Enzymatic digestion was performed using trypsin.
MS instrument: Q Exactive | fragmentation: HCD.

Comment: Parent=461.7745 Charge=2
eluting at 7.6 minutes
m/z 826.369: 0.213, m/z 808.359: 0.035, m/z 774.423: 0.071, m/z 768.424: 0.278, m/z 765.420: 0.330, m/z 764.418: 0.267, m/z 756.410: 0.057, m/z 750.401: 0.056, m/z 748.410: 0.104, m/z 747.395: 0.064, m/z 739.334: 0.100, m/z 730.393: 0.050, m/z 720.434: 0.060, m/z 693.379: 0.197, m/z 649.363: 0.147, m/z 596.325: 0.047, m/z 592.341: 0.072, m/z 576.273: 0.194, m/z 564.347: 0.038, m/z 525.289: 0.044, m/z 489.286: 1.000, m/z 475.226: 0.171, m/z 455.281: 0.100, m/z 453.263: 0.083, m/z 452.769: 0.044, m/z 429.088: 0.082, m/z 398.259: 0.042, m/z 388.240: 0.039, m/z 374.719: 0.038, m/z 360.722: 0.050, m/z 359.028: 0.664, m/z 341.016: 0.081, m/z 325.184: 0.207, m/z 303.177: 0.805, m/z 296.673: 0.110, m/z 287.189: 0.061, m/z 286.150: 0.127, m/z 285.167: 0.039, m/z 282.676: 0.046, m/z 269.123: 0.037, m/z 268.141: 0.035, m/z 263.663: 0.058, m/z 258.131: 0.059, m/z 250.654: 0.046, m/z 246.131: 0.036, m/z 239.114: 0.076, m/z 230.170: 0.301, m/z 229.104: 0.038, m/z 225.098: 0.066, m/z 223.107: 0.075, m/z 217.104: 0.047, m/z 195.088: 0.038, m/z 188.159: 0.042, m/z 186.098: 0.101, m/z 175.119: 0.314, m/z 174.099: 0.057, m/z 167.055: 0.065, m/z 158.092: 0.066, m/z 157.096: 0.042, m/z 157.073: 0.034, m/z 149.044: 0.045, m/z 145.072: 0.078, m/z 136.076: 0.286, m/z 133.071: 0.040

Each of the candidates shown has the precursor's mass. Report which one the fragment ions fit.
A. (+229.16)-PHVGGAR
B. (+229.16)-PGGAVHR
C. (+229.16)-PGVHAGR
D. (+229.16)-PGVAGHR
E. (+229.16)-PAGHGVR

The answer is E.

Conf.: 99%
Ions assigned:
175.119	y1
525.289	y5
596.325	y6
398.259	b2
455.281	b3
592.341	b4
296.673	b4 2+
649.363	b5
325.184	b5 2+
374.719	b6 2+
158.092	y1-NH3
564.347	a4
452.769	precursor-H2O 2+
453.263	precursor-NH3 2+
230.170	whole tag